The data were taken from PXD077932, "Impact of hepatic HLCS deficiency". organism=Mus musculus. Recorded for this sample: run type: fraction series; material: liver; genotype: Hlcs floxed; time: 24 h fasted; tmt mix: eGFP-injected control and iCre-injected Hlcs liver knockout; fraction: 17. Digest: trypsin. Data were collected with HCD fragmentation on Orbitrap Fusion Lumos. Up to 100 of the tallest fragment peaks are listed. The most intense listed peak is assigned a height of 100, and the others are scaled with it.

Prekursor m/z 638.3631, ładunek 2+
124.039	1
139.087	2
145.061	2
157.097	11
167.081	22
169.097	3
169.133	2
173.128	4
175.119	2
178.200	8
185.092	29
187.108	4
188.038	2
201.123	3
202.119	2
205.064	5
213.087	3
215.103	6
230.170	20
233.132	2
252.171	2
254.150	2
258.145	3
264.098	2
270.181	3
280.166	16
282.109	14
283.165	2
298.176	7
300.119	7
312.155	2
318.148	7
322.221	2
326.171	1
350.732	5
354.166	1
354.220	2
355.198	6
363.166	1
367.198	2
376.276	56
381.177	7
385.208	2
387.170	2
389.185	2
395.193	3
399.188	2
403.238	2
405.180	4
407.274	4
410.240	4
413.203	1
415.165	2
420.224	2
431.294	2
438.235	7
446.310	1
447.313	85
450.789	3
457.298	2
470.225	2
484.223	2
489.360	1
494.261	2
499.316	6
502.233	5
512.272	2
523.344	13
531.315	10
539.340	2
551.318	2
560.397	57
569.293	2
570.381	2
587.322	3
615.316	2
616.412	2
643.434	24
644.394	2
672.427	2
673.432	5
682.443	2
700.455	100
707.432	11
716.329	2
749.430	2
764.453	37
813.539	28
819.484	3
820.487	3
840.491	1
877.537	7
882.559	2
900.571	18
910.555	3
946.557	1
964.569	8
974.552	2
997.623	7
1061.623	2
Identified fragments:
* 187.11 = a2
* 215.10 = b2
* 230.17 = cleaved tag
* 258.15 = internal SLG
* 280.17 = internal PSL-H2O
* 282.11 = internal DPS-H2O
* 298.18 = internal PSL
* 300.12 = internal DPS
* 312.16 = b3
* 318.15 = internal LGM[+15.9949]
* 355.20 = internal PSLG
* 376.28 = y1
* 381.18 = b4-H2O
* 389.19 = internal GM[+15.9949]IA
* 399.19 = b4
* 405.18 = internal SLGM[+15.9949]
* 413.20 = internal DPSL
* 447.31 = y2
* 494.26 = b5-H2O
* 499.32 = y8-CH4SO++
* 502.23 = internal PSLGM[+15.9949]
* 512.27 = b5
* 531.32 = y8++
* 560.40 = y3
* 569.29 = b6
* 615.32 = internal PSLGM[+15.9949]I
* 643.43 = y4-CH4SO
* 700.46 = y5-CH4SO
* 707.43 = y4
* 716.33 = b7
* 764.45 = y5
* 813.54 = y6-CH4SO
* 877.54 = y6
* 900.57 = y7-CH4SO
* 946.56 = y7-H2O
* 964.57 = y7
* 997.62 = y8-CH4SO
* 1061.62 = y8
Top candidate: VDPSLGM[+15.9949]IAK[+229.1629]
Probability: 99%
Molecular formula: C53[13C]4H99N12[15N]O17S
Mass error: +0.7 ppm
Intensity explained: 72%
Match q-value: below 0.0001
Order not fixed by the main ion series: V1-D2